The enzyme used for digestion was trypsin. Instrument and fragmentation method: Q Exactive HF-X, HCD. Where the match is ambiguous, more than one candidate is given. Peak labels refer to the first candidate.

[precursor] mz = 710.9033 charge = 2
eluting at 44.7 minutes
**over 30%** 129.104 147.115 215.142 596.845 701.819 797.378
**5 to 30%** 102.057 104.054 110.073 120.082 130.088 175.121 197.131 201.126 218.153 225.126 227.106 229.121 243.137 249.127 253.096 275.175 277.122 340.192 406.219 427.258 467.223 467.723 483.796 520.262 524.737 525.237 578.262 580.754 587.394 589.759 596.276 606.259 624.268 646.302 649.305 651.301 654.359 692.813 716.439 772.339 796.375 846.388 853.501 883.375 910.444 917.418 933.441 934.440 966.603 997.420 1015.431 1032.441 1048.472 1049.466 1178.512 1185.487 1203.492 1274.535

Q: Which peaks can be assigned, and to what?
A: 175.121 -> y1, 587.394 -> y5, 716.439 -> y6, 853.501 -> y7, 427.258 -> y7²⁺, 483.796 -> y8²⁺, 596.845 -> y10²⁺, 654.359 -> y11²⁺, 229.121 -> b2, 201.126 -> a2, 102.057 -> imm. E, 110.073 -> imm. H

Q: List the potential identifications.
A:
1. IDPELHEVLVTR (0.99)

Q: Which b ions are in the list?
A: b2.

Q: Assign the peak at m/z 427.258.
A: That's y7²⁺ at m/z 427.258, in other words the last 7 residues (HEVLVTR), charge 2+.

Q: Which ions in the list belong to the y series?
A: y1, y5, y6, y7, y8, y10 and y11.